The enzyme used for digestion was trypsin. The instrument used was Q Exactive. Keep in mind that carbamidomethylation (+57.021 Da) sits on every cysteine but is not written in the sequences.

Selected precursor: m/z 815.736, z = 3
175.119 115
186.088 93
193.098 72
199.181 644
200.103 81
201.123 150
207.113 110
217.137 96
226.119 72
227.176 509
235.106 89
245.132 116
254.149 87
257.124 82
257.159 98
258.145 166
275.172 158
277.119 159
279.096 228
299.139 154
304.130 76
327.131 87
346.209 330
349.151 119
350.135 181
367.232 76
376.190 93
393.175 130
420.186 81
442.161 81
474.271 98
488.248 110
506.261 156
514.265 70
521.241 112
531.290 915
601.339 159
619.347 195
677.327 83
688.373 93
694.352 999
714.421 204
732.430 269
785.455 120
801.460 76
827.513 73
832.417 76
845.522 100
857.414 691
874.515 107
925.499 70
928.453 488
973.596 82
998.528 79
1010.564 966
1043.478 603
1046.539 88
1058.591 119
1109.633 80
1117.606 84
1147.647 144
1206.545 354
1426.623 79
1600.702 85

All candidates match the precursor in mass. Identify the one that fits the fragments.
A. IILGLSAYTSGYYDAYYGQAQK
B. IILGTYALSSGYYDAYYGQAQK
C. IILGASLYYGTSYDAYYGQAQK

B, which is IILGTYALSSGYYDAYYGQAQK. Matching the b and y ions to the spectrum gives 11 for A, 14 for B and 10 for C.

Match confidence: confident, 99%
Labelled peaks: 186.09 int(GQ); 199.18 a2; 200.10 int(QA); 201.12 int(LS); 207.11 int(YA-CO); 227.18 b2; 235.11 int(YA); 257.12 int(GQA); 257.16 y2-H2O; 258.15 y2-NH3; 275.17 y2; 279.10 int(YD); 346.21 y3; 349.15 int(YGQ); 350.14 int(YDA); 393.18 int(GTYA); 420.19 int(YGQA); 442.16 int(YYD); 474.27 y4; 514.27 y5-NH3; 531.29 y5; 677.33 y6-NH3; 694.35 y6; 714.42 b7-H2O; 732.43 b7; 827.51 b8-H2O; 845.52 b8; 857.41 y7; 928.45 y8; 1043.48 y9; 1058.59 b11-H2O; 1206.55 y10; 1426.62 y12; 1600.70 y14